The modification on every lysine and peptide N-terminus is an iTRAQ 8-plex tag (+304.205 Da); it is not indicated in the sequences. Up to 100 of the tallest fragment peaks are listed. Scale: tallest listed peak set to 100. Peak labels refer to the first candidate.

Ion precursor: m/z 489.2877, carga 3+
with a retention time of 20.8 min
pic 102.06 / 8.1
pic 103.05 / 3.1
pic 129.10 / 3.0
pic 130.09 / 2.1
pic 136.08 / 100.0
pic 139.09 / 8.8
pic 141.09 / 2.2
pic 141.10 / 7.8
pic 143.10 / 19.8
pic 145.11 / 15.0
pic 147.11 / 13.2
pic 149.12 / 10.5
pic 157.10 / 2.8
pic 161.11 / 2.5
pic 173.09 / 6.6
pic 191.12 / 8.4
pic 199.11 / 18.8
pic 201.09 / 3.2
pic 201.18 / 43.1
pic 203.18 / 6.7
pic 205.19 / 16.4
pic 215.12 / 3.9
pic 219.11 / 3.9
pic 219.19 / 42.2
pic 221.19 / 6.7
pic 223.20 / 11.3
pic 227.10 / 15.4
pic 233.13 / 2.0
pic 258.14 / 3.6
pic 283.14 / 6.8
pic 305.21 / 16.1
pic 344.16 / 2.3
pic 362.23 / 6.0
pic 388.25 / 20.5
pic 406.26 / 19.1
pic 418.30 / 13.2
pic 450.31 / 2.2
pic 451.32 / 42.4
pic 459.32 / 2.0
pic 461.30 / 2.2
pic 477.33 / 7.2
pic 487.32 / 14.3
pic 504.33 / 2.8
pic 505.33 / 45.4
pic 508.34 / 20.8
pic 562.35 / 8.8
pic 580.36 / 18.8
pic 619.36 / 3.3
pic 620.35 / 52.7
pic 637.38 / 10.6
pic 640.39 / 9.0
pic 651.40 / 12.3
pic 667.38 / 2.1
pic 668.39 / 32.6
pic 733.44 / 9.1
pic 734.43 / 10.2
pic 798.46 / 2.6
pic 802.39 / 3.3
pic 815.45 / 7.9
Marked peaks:
102.06 → E immonium
136.08 → Y immonium
173.09 → internal AE-CO
191.12 → internal FA-CO
201.09 → internal AE
219.11 → internal FA
305.21 → cleaved tag
406.26 → b1
451.32 → y1
477.33 → a2
487.32 → b2-H2O
505.33 → b2
562.35 → y2-H2O
580.36 → y2
640.39 → a3
651.40 → y3
668.39 → b3
798.46 → y4
815.45 → b4
Leading candidate: TVYFAEK (confidence 0.99)
Precursor error: -1.7 ppm
Intensity explained: 46%
Bonds covered: 6 of 6
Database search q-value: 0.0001
Neutral mass: 1464.841 Da
Residues whose order the peaks leave open: none
Likely also present: LSDIPEGK (3+), giving y2 508.34, b3 620.35, y3 637.38, b4 733.44, y4 734.43

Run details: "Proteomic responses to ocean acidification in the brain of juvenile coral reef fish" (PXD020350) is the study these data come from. The sample material stems from Acanthochromis polyacanthus. Recorded for this sample: material: whole brain; time: juvenile, 5 weeks old; extract: protein, tryptic peptides, SCX fractionated; mixed channels: control and elevated CO2 (short-term, long-term, inter-generational) for sensitive and tolerant parental phenotypes. The peptides come from proteins digested with trypsin. Acquisition was done on Q Exactive HF.